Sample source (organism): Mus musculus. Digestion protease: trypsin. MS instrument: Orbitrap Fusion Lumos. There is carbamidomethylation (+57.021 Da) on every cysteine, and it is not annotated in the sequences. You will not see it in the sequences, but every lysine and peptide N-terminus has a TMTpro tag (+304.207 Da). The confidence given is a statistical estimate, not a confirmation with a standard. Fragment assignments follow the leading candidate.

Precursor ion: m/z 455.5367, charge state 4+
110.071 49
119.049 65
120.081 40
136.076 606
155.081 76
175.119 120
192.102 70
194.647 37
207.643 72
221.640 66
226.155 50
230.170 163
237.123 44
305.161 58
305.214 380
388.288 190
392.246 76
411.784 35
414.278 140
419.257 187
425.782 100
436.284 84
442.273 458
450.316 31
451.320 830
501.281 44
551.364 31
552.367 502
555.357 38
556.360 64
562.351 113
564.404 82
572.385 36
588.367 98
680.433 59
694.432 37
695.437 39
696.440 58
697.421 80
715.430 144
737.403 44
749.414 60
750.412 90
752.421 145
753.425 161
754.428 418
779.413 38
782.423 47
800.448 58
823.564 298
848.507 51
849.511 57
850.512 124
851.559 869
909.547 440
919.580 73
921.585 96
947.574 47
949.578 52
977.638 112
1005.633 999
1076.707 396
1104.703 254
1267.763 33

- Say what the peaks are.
  y1 451.320
y2 552.367
y3 715.430
b1 419.257
b2 851.559
b4 1005.633
b5 1104.703
b6 1267.763
y3-H2O 697.421
a2 823.564
a4 977.638
a5 1076.707
internal PG 155.081
Imm-Y 136.076
tag ion 305.214

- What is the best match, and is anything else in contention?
  - NKPGVYTK (prob. 99%)

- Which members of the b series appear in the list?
  b1, b2, b4, b5 and b6.

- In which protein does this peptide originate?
  Transmembrane protease serine 13 (Tmprss13, Q5U405), residues 515 to 522; it is shared, with other genes numbering 2.